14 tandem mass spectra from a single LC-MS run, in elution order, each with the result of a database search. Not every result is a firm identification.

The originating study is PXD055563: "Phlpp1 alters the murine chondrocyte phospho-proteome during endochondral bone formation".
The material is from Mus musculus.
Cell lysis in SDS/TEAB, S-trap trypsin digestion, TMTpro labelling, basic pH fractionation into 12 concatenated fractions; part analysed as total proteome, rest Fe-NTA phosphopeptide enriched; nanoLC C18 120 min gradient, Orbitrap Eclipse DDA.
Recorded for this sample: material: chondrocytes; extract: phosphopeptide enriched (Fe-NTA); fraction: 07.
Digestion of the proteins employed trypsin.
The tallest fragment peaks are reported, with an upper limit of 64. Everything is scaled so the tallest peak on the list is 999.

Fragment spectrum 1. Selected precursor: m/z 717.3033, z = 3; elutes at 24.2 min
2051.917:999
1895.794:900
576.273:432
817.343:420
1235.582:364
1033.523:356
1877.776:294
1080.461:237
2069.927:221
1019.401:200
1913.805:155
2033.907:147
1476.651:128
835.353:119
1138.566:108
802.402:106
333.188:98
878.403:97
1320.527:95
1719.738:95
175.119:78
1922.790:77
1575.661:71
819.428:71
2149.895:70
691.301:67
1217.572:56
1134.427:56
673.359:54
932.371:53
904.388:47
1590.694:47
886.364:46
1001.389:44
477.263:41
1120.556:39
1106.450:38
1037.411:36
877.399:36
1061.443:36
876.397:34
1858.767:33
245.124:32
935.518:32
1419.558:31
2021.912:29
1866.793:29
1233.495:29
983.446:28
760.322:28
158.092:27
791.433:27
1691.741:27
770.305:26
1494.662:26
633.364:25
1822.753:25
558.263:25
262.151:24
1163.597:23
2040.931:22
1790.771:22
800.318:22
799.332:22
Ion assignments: 175.119 [y1], 262.151 [y2], 333.188 [y3], 576.273 [y6], 691.301 [y7], 835.353 [y9], 477.263 [b2], 633.364 [b3], 819.428 [b5], 1033.523 [b7], 158.092 [y1-NH3], 245.124 [y2-NH3], 558.263 [y6-H2O], 760.322 [y8-H2O], 817.343 [y9-H2O], 932.371 [y10-H2O], 1019.401 [y11-H3PO4], 1134.427 [y12-H3PO4], 1233.495 [y13-H3PO4], 1419.558 [y15-H3PO4], 1575.661 [y16-H3PO4], 673.359 [b4-NH3], 802.402 [b5-NH3], 1217.572 [b9-H3PO4], 1476.651 [b12-H3PO4], 1590.694 [b14-H3PO4], 1719.738 [b15-H3PO4], 1790.771 [b16-H3PO4], 791.433 [a5], 2149.895 [precursor]
Call: [TMTpro]-GDRGEVDS[Phospho]N[Deamidated]GSDGGEASR (0.90)

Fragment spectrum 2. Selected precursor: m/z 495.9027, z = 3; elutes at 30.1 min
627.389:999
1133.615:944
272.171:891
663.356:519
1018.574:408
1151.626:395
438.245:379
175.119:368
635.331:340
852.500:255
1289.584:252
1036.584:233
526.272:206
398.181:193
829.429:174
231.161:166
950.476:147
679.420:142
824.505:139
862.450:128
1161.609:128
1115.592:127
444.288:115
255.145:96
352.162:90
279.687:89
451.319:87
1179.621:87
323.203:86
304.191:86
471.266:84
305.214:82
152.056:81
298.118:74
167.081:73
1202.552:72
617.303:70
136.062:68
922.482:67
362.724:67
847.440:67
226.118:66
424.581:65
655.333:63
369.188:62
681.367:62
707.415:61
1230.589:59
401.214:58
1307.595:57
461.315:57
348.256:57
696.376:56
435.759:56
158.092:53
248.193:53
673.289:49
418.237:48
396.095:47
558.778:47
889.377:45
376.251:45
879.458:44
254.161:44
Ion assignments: 175.119 [y1], 272.171 [y2], 376.251 [b1], 635.331 [b4], 158.092 [y1-NH3], 254.161 [y2-H2O], 255.145 [y2-NH3], 526.272 [y6-H3PO4], 348.256 [a1], 305.214 [whole tag]
Call: [TMTpro]-ASGDPGAGGAS[Phospho]PR via the M+2 peak (0.80)

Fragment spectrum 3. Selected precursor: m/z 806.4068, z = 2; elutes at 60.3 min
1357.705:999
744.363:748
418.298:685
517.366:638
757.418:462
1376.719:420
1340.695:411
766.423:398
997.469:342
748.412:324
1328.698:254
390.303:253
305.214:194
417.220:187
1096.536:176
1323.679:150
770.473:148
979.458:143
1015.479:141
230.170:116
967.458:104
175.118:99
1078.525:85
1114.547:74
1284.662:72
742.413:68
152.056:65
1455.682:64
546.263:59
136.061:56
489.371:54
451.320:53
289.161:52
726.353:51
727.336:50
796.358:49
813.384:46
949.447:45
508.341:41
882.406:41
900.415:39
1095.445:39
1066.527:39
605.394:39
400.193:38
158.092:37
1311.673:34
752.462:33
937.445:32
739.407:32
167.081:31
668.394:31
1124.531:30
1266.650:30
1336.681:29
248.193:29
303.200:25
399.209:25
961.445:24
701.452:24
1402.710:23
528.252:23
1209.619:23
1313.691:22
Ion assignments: 175.118 [y1], 289.161 [y3], 417.220 [y4], 546.263 [y5], 744.363 [y7], 1095.445 [y10], 418.298 [b1], 517.366 [b2], 701.452 [b4], 158.092 [y1-NH3], 399.209 [y4-H2O], 400.193 [y4-NH3], 528.252 [y5-H2O], 726.353 [y7-H2O], 727.336 [y7-NH3], 813.384 [y8-H3PO4], 900.415 [y9-H3PO4], 997.469 [y10-H3PO4], 1096.536 [y11-H3PO4], 770.473 [b5-H3PO4], 390.303 [a1], 489.371 [a2], 757.418 [precursor-H3PO4²⁺], 305.214 [whole tag]
Call: [TMTpro]-IVPSS[Phospho]PTEQGGR (0.99)

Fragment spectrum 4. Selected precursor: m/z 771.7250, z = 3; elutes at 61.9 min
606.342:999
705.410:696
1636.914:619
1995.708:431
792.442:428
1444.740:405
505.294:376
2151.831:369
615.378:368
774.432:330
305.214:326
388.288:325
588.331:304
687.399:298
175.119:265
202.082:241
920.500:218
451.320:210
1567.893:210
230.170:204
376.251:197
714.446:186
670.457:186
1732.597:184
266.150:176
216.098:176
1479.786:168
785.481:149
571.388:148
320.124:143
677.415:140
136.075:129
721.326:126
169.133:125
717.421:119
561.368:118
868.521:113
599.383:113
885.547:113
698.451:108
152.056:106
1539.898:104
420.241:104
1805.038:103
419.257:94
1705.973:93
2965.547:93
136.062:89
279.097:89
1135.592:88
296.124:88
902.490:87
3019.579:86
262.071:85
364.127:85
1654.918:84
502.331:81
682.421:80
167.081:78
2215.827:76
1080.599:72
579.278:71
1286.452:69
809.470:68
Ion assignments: 296.124 [y2], 579.278 [y5], 376.251 [b1], 505.294 [b2], 606.342 [b3], 705.410 [b4], 792.442 [b5], 920.500 [b6], 1135.592 [b8], 1567.893 [b9], 279.097 [y2-NH3], 1080.599 [y7-H3PO4], 588.331 [b3-H2O], 687.399 [b4-H2O], 774.432 [b5-H2O], 902.490 [b6-H2O], 1636.914 [b10-H3PO4], 677.415 [a4], 1539.898 [a9], 202.082 [int. SN], 216.098 [int. SQ], 364.127 [int. S[Phospho]PV], 561.368 [int. QK[TMTpro]], 136.075 [imm. Y], 305.214 [whole tag]
Call: [TMTpro]-AETVSQSQK[TMTpro]S[Phospho]PVSNY (0.95)

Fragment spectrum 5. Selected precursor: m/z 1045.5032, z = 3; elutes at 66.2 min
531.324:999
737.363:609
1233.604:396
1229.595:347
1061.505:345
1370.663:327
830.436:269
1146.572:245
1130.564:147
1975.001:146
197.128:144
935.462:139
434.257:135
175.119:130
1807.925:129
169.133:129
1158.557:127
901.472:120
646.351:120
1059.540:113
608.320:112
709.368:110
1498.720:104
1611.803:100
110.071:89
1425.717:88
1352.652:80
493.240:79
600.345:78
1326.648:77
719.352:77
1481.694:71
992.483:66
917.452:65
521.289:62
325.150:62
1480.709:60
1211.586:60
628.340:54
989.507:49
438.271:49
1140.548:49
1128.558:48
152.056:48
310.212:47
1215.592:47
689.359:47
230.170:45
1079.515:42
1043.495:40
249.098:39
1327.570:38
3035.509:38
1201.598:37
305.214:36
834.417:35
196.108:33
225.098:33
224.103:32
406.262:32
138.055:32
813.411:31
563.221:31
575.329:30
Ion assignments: 175.119 [y1], 531.324 [y5], 646.351 [y6], 830.436 [y8], 901.472 [y9], 1059.540 [y11], 1146.572 [y12], 434.257 [b1], 521.289 [b2], 608.320 [b3], 737.363 [b4], 834.417 [b5], 935.462 [b6], 992.483 [b7], 1079.515 [b8], 628.340 [y6-H2O], 813.411 [y8-NH3], 1128.558 [y12-H2O], 1215.592 [y13-H3PO4], 1352.652 [y14-H3PO4], 719.352 [b4-H2O], 917.452 [b6-H2O], 1061.505 [b8-H2O], 1158.557 [b9-H2O], 1229.595 [b10-H2O], 1326.648 [b11-H2O], 1425.717 [b12-H2O], 406.262 [a1], 709.368 [a4], 169.133 [int. PV-CO], 197.128 [int. PV], 310.212 [int. PVI], 438.271 [int. PVIQ], 575.329 [int. PVIQH], 110.071 [imm. H], 305.214 [whole tag]
Call: [TMTpro]-ESSEPTGSPAPVIQHS[Phospho]SASAPSN[Deamidated]GLSVR (0.90)

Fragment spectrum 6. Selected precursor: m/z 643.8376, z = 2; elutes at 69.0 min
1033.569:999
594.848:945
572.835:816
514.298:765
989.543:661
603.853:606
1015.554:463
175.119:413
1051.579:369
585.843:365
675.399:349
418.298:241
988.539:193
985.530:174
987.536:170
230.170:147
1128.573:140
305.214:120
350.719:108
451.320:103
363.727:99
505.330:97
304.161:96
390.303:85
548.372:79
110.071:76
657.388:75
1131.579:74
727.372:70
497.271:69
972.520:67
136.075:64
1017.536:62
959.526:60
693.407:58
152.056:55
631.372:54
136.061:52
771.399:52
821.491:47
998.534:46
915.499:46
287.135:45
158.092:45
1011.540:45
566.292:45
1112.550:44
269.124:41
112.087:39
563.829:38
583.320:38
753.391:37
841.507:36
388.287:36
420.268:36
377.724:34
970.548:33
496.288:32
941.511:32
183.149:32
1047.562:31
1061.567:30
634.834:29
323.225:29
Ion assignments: 175.119 [y1], 304.161 [y2], 514.298 [y4], 418.298 [b1], 505.330 [b2], 1112.550 [b7], 158.092 [y1-NH3], 287.135 [y2-NH3], 496.288 [y4-H2O], 497.271 [y4-NH3], 583.320 [y5-H3PO4], 771.399 [y7-H3PO4], 675.399 [b4-H3PO4], 390.303 [a1], 594.848 [precursor-H3PO4²⁺], 634.834 [precursor-H2O²⁺], 112.087 [imm. R-NH3], 305.214 [whole tag]
Call: [TMTpro]-LSTS[Phospho]PLER (0.90); else [TMTpro]-LST[Phospho]SPLER (0.05)
The doubt is over which residue is modified.

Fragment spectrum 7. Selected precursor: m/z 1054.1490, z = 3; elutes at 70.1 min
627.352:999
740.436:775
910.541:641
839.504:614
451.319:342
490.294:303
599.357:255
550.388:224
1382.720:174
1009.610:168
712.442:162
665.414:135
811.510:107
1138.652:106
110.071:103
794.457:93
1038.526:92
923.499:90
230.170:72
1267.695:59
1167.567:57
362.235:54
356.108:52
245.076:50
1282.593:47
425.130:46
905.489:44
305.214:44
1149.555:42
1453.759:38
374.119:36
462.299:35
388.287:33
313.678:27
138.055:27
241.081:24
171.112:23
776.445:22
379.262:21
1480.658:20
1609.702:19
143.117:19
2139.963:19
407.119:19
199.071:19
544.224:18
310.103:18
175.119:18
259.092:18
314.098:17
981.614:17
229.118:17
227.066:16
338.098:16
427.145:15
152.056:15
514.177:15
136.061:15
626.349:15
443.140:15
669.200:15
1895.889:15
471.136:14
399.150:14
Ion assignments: 451.319 [y1], 550.388 [y2], 665.414 [y3], 794.457 [y4], 923.499 [y5], 1038.526 [y6], 1167.567 [y7], 1282.593 [y8], 362.235 [b1], 490.294 [b2], 627.352 [b3], 740.436 [b4], 839.504 [b5], 910.541 [b6], 1009.610 [b7], 1138.652 [b8], 1267.695 [b9], 1382.720 [b10], 1453.759 [b11], 776.445 [y4-H2O], 905.489 [y5-H2O], 1149.555 [y7-H2O], 1480.658 [y10-H3PO4], 1609.702 [y11-H3PO4], 1895.889 [b15-H3PO4], 2139.963 [b17-H3PO4], 462.299 [a2], 599.357 [a3], 712.442 [a4], 811.510 [a5], 981.614 [a7], 143.117 [int. VA-CO], 171.112 [int. VA], 227.066 [int. ED-H2O], 229.118 [int. VE], 241.081 [int. EE-H2O], 245.076 [int. ED], 259.092 [int. EE], 356.108 [int. EED-H2O], 374.119 [int. EED], 110.071 [imm. H], 305.214 [whole tag]
Call: [TMTpro]-GQHLVAVEEDAES[Phospho]EDEDEEDVK[TMTpro] (0.99)

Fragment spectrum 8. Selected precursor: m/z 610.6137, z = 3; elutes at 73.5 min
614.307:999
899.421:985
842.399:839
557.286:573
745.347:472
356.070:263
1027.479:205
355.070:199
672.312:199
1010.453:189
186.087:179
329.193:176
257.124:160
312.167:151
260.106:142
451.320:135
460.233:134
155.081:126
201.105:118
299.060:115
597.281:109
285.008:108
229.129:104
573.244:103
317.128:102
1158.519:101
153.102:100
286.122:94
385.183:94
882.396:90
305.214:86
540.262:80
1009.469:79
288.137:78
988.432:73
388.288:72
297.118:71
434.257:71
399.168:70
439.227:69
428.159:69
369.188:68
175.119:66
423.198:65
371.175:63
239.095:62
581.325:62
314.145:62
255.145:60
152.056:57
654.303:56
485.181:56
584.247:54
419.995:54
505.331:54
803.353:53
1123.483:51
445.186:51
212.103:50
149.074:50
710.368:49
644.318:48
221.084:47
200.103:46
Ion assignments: 175.119 [y1], 329.193 [y3], 460.233 [y4], 557.286 [y5], 614.307 [y6], 745.347 [y7], 842.399 [y8], 899.421 [y9], 1027.479 [y10], 1158.519 [y11], 186.087 [b3], 257.124 [b4], 385.183 [b5], 573.244 [b7], 672.312 [b8], 803.353 [b9], 988.432 [b11], 255.145 [y2-NH3], 312.167 [y3-NH3], 540.262 [y5-NH3], 597.281 [y6-NH3], 882.396 [y9-NH3], 1010.453 [y10-NH3], 654.303 [b8-H2O], 229.129 [a4], 644.318 [a8], 155.081 [int. GP], 200.103 [int. AQ], 260.106 [int. QM], 286.122 [int. GPM], 288.137 [int. MGV], 314.145 [int. GGAQ], 317.128 [int. QMG]
Call: AGGAQMGVMQGPMGPMGPR (0.99)

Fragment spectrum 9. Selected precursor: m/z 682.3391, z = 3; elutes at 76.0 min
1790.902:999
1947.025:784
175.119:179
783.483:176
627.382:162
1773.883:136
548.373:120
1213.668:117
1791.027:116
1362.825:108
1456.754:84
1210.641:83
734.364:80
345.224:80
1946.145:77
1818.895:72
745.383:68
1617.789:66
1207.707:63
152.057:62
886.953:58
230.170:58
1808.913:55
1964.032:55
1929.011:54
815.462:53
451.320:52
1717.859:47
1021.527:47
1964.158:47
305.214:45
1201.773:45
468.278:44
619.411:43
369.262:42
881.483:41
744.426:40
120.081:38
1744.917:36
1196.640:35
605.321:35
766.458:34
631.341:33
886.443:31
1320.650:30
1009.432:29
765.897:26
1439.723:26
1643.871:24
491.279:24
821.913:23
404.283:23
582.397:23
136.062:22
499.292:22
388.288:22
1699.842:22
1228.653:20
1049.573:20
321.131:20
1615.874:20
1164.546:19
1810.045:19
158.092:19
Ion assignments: 175.119 [y1], 627.382 [y5], 783.483 [y6], 499.292 [y8²⁺], 491.279 [b2], 605.321 [b4], 734.364 [b5], 158.092 [y1-NH3], 766.458 [y6-NH3], 881.483 [y7-NH3], 1213.668 [y10-H3PO4], 1456.754 [y13-H3PO4], 1164.546 [b9-H3PO4], 1320.650 [b10-H3PO4], 765.897 [b12-H3PO4²⁺], 1643.871 [b13-H3PO4], 886.953 [b14-H3PO4²⁺], 120.081 [imm. F], 305.214 [whole tag]
Call: [TMTpro]-GEGGEFS[Phospho]VDRPIIER (0.99)

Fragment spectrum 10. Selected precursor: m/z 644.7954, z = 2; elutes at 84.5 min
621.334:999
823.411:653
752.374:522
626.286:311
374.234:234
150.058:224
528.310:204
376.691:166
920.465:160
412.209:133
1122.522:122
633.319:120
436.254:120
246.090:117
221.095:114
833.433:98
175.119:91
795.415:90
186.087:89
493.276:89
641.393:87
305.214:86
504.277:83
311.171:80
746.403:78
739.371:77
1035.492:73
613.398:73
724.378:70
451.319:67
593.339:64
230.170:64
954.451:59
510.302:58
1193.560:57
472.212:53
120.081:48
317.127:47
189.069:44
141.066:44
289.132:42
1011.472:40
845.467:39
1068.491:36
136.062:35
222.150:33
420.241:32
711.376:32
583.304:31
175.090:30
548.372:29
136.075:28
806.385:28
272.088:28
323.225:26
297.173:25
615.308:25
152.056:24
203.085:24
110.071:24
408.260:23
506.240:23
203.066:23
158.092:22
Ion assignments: 150.058 [y1], 221.095 [y2], 436.254 [b1], 493.276 [b2], 621.334 [b3], 752.374 [b4], 823.411 [b5], 954.451 [b6], 1011.472 [b7], 1068.491 [b8], 203.085 [y2-H2O], 317.127 [y4-H2O], 806.385 [b5-NH3], 408.260 [a1], 593.339 [a3], 724.378 [a4], 795.415 [a5], 158.092 [int. GQ-CO], 186.087 [int. GQ], 189.069 [int. MG], 246.090 [int. MGG], 305.214 [whole tag]
Call: [TMTpro]-MGQMAMGGAM (0.99)

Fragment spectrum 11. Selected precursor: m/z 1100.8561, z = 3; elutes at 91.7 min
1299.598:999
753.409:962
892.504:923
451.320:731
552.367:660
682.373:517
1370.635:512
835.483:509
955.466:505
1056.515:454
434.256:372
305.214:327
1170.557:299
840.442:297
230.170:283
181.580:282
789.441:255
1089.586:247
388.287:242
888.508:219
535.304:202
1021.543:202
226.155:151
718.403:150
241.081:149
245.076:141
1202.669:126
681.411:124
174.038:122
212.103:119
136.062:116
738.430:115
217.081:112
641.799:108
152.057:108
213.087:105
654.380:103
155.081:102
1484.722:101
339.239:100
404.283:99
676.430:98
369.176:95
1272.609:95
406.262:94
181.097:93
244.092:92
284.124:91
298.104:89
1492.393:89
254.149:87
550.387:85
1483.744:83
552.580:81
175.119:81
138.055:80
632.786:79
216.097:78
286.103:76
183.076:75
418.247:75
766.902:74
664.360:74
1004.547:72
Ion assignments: 451.320 [y1], 552.367 [y2], 681.411 [y3], 738.430 [y4], 835.483 [y5], 418.247 [y5²⁺], 892.504 [y6], 1021.543 [y7], 434.256 [b1], 535.304 [b2], 682.373 [b3], 753.409 [b4], 840.442 [b5], 955.466 [b6], 1056.515 [b7], 1170.557 [b8], 1299.598 [b9], 1370.635 [b10], 664.360 [b3-H2O], 406.262 [a1], 654.380 [a3], 155.081 [int. GP], 212.103 [int. GPG], 216.097 [int. TN], 217.081 [int. DT], 244.092 [int. NE], 245.076 [int. DE], 284.124 [int. EGP], 305.214 [whole tag]
Call: [TMTpro]-ETFASDTNEALAS[Phospho]LDEAQEGPGETK[TMTpro] via the M+2 peak (0.99)

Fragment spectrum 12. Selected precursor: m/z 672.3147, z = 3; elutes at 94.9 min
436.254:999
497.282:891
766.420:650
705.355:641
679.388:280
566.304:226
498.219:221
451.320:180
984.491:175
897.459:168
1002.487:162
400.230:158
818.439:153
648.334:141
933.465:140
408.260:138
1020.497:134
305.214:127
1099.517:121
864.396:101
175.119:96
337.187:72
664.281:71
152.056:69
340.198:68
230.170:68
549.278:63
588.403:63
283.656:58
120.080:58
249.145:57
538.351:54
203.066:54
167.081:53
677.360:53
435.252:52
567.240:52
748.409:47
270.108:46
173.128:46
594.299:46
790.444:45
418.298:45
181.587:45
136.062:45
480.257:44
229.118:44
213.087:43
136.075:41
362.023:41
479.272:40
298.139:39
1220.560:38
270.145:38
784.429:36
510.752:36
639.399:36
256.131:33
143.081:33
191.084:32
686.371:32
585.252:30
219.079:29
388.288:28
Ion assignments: 175.119 [y1], 400.230 [y4], 497.282 [y5], 249.145 [y5²⁺], 664.281 [y6], 864.396 [y8], 498.219 [y9²⁺], 436.254 [b1], 648.334 [b3], 705.355 [b4], 818.439 [b5], 933.465 [b6], 1020.497 [b7], 480.257 [y5-NH3], 566.304 [y6-H3PO4], 283.656 [y6-H3PO4²⁺], 679.388 [y7-H3PO4], 340.198 [y7-H3PO4²⁺], 766.420 [y8-H3PO4], 897.459 [y9-H3PO4], 984.491 [y10-H3PO4], 1099.517 [y11-H3PO4], 1002.487 [b7-H2O], 1220.560 [b9-H2O], 408.260 [a1], 677.360 [a4], 790.444 [a5], 191.084 [int. SM-CO], 203.066 [int. DS], 213.087 [int. PN[Deamidated]], 219.079 [int. SM], 229.118 [int. LD], 270.108 [int. PN[Deamidated]G], 585.252 [int. PN[Deamidated]GLDS], 305.214 [whole tag]
Call: [TMTpro]-MPN[Deamidated]GLDSMSLS[Phospho]PPGAR (0.90)

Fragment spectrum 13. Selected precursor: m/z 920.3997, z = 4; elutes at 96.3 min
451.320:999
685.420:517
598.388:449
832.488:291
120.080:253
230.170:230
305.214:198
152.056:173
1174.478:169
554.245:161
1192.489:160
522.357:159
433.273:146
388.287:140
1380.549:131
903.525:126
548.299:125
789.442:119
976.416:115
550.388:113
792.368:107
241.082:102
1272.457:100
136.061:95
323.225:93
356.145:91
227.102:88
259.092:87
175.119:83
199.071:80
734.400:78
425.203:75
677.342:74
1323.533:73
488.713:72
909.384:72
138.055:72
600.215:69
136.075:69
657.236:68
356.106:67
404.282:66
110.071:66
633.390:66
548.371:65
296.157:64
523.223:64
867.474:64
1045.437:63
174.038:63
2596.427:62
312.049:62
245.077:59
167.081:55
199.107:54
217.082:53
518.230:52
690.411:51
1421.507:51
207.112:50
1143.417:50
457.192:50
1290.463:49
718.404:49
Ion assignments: 451.320 [y1], 598.388 [y2], 685.420 [y3], 832.488 [y4], 903.525 [y5], 433.273 [b1], 548.299 [b2], 677.342 [b3], 792.368 [b4], 1290.463 [b8], 1421.507 [b9], 976.416 [b6-H3PO4], 1143.417 [b7-H2O], 1192.489 [b8-H3PO4], 1272.457 [b8-H2O], 1323.533 [b9-H3PO4], 1380.549 [b10-H3PO4], 199.071 [int. SE-H2O], 199.107 [int. PT], 217.082 [int. SE], 227.102 [int. EP], 241.082 [int. EE-H2O], 245.077 [int. DE], 259.092 [int. EE], 356.145 [int. EEP], 457.192 [int. PTEE], 554.245 [int. PTEEP], 600.215 [int. PEEED], 657.236 [int. PEEEDG], 120.080 [imm. F], 305.214 [whole tag]
Call: [TMTpro]-QDEDS[Phospho]DSEMGP[Oxidation]PTEEPEEEDGAAFSFK[TMTpro] via the M+1 peak (0.30); else [TMTpro]-QDEDS[Phospho]DSEMGPP[Oxidation]TEEPEEEDGAAFSFK[TMTpro] via the M+1 peak (0.30); else [TMTpro]-QDEDS[Phospho]DSEMGPPTEEP[Oxidation]EEEDGAAFSFK[TMTpro] via the M+1 peak (0.30)
The doubt is over which residue is modified.

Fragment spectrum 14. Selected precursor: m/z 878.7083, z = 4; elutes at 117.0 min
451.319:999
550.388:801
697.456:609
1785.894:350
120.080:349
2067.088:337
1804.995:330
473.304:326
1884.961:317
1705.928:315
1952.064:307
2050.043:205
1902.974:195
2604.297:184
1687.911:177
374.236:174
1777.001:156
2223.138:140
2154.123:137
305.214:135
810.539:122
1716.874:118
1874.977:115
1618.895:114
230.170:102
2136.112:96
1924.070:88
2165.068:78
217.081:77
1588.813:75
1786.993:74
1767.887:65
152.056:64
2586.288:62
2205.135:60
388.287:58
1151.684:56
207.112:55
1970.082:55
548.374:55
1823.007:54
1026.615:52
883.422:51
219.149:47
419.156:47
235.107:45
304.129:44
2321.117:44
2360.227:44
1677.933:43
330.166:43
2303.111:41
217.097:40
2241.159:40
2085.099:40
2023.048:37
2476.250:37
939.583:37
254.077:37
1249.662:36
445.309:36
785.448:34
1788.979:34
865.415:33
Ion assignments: 451.319 [y1], 550.388 [y2], 697.456 [y3], 810.539 [y4], 939.583 [y5], 1026.615 [y6], 883.422 [b5], 1249.662 [b8], 1588.813 [b11], 1716.874 [b12], 1902.974 [b14], 2050.043 [b15], 2165.068 [b16], 473.304 [b2-H2O], 785.448 [b5-H3PO4], 865.415 [b5-H2O], 1151.684 [b8-H3PO4], 1618.895 [b12-H3PO4], 1705.928 [b13-H3PO4], 1785.894 [b13-H2O], 1804.995 [b14-H3PO4], 1884.961 [b14-H2O], 1952.064 [b15-H3PO4], 2067.088 [b16-H3PO4], 2154.123 [b17-H3PO4], 2241.159 [b18-H3PO4], 2321.117 [b18-H2O], 2604.297 [b21-H3PO4], 1874.977 [a14], 207.112 [int. SF-CO], 217.081 [int. SE], 217.097 [int. SF-H2O], 235.107 [int. SF], 330.166 [int. SEL], 120.080 [imm. F], 305.214 [whole tag]
Call: [TMTpro]-SVPNT[Phospho]PLRPNQQSVFN[Deamidated]SSFSELFVK[TMTpro] (0.85)